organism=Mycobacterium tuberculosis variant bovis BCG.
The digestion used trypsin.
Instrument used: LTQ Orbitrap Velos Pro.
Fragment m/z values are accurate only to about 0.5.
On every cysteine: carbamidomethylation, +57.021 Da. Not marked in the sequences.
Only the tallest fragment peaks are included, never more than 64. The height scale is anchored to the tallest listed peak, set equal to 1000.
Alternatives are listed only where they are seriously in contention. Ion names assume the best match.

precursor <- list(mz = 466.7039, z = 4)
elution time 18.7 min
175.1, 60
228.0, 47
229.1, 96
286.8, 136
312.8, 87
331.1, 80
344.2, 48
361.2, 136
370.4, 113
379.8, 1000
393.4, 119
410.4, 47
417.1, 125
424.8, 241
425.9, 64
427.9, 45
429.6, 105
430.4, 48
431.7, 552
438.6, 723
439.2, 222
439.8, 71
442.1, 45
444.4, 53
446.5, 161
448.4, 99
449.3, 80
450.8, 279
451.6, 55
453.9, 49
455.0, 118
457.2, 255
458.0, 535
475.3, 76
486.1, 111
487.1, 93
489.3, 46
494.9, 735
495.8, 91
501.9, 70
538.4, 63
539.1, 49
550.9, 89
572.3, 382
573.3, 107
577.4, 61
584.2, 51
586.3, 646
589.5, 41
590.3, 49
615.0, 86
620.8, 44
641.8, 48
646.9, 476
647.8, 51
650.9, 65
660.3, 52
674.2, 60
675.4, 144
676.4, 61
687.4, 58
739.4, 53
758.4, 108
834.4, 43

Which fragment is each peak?
175.1 -> y1+ +R, 361.2 -> y2+ +W, 475.3 -> y3+ +N, 572.3 -> y4+ +P, 286.8 -> y4++, 687.4 -> y5+ +D, 834.4 -> y6+ +M[Oxidation], 494.9 -> y8++ +PG, 620.8 -> y10++ +DH, 312.8 -> b6++, 739.4 -> b7+ +D, 438.6 -> b8++ +H, 589.5 -> b11++ +PGM[Oxidation], 393.4 -> b11+++, 646.9 -> b12++ +D, 431.7 -> b12+++, 457.2 -> y3-H2O+, 573.3 -> y4+ iso1

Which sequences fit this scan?
GGHTRDDHPGM[Oxidation]DPNWR [0.99]

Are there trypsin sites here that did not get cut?
1, namely after R5.

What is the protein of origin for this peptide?
Succinate dehydrogenase flavoprotein subunit (CAB90_00283, A0A2I7W3C4), residues 565 to 580 (other genes whose proteins hold it: 4).

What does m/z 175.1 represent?
m/z 175.1 represents y1+, namely the last residue (R), charge 1+.

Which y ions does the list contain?
y1, y2, y3, y4, y5, y6, y8 and y10.